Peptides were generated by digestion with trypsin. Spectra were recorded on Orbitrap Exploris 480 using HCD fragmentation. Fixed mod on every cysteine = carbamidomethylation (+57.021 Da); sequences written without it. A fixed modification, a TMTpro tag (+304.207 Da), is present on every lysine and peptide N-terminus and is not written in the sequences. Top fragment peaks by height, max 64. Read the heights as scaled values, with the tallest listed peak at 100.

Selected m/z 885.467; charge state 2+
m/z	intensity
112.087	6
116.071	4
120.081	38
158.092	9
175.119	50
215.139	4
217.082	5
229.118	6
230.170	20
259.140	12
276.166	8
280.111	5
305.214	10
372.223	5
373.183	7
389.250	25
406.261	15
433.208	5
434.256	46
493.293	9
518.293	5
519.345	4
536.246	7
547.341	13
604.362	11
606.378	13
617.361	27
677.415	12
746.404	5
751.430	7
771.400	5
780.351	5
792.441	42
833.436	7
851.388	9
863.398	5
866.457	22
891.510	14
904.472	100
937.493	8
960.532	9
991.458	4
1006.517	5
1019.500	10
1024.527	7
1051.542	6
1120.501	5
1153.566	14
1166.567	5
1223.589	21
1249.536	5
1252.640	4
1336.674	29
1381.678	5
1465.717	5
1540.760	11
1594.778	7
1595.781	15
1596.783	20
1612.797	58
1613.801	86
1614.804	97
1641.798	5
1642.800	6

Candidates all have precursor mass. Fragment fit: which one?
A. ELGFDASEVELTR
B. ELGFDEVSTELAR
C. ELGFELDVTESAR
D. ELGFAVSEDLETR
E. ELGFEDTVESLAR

A, namely ELGFDASEVELTR.

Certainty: 99%
Peak labels: 112.087 (immonium R-NH3); 120.081 (immonium F); 158.092 (y1-NH3); 175.119 (y1); 215.139 (int LT); 217.082 (int SE); 229.118 (int EV); 259.140 (y2-NH3); 276.166 (y2); 305.214 (cleaved tag); 372.223 (y3-NH3); 389.250 (y3); 406.261 (a1); 433.208 (int LGFD); 434.256 (b1); 518.293 (y4); 519.345 (a2); 547.341 (b2); 604.362 (b3); 617.361 (y5); 746.404 (y6); 751.430 (b4); 833.436 (y7); 866.457 (b5); 904.472 (y8); 937.493 (b6); 1006.517 (b7-H2O); 1019.500 (y9); 1024.527 (b7); 1153.566 (b8); 1166.567 (y10); 1223.589 (y11); 1252.640 (b9); 1336.674 (y12); 1381.678 (b10)